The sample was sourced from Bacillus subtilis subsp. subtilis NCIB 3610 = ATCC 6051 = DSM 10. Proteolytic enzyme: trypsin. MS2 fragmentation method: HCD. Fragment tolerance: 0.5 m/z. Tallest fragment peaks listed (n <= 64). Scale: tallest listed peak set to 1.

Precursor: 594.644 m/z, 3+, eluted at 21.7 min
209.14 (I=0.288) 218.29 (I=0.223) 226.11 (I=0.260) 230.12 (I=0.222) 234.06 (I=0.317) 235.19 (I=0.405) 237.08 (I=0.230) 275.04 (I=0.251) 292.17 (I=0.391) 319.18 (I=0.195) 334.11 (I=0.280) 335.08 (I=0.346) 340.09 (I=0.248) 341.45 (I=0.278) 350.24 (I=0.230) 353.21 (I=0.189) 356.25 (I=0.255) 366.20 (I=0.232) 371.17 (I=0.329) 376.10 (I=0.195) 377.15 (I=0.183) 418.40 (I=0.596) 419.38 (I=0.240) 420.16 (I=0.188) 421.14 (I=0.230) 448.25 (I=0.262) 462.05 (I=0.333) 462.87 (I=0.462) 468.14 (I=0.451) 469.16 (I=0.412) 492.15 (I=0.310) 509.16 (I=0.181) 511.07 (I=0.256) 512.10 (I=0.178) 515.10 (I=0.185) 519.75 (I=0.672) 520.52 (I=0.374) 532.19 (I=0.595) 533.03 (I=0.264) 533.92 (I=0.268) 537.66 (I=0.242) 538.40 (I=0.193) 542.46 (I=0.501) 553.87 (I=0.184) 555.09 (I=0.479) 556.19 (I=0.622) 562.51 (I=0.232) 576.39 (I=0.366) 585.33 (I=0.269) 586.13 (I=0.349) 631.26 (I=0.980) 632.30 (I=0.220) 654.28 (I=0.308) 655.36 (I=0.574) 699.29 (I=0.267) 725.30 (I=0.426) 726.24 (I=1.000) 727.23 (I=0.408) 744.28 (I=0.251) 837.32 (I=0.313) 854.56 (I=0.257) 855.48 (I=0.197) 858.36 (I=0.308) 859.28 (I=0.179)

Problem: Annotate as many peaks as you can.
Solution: y3 +SGR (319.18) | y4 +V (418.40) | y5 +N (532.19) | y6 +V (631.26) | y7 +I (744.28) | y8 +N (858.36) | y10²⁺ +PQ (542.46) | y11²⁺ +S (586.13) | b2 +HV (237.08) | b6 (699.29) | b6²⁺ (350.24) | b8²⁺ +PQ (462.87) | b9²⁺ +N (519.75) | b10²⁺ +I (576.39) | a2 (209.14) | y5 M+1 (533.03) | y6 M+1 (632.30) | y8 M+1 (859.28)

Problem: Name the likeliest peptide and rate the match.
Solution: HVHHTSPQNIVNVSGR
Confidence: high, 99%

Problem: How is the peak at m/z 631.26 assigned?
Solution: That peak, m/z 631.26, is y6: the last 6 residues (VNVSGR), charge 1+.

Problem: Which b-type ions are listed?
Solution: b2, b6, b8, b9 and b10.

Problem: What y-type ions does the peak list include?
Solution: y3, y4, y5, y6, y7, y8, y10 and y11.